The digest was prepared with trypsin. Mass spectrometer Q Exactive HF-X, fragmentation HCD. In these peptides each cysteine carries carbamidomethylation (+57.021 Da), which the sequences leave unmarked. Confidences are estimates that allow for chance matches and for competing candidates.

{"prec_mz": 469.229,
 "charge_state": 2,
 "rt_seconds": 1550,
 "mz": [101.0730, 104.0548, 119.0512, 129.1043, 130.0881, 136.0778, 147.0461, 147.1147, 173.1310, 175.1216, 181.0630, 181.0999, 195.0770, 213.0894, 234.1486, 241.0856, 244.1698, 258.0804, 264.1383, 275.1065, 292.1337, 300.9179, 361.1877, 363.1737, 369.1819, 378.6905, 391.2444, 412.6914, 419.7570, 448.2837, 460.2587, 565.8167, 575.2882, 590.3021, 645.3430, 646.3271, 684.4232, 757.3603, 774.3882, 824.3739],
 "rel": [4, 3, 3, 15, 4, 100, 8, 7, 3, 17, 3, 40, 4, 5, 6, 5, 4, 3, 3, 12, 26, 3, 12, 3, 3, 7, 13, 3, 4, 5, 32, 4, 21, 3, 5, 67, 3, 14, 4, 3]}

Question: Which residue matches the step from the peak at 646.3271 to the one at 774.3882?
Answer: For a gap of 128.0611, the match is glutamine (Q), with residue mass 128.0586.

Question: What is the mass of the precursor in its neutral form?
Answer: Neutral mass = 2 × (m/z − 1.00728) = 936.443 Da.

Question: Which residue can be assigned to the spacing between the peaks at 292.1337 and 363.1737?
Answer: It works out to 71.0400, which fits alanine (A) (residue mass 71.0371).

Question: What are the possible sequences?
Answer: YQAN(deam)VADR (near certain, 99%)

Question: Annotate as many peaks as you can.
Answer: 101.0730 (Imm-Q) | 136.0778 (Imm-Y) | 175.1216 (y1) | 264.1383 (a2) | 275.1065 (b2-NH3) | 292.1337 (b2) | 361.1877 (y3) | 363.1737 (b3) | 378.6905 (y7-H2O++) | 460.2587 (y4) | 575.2882 (y5) | 646.3271 (y6) | 757.3603 (y7-NH3) | 774.3882 (y7)

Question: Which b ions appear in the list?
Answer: b2 and b3.

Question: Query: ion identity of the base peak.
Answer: The ion at m/z 136.0778 is Imm-Y, corresponding to the immonium ion of tyrosine.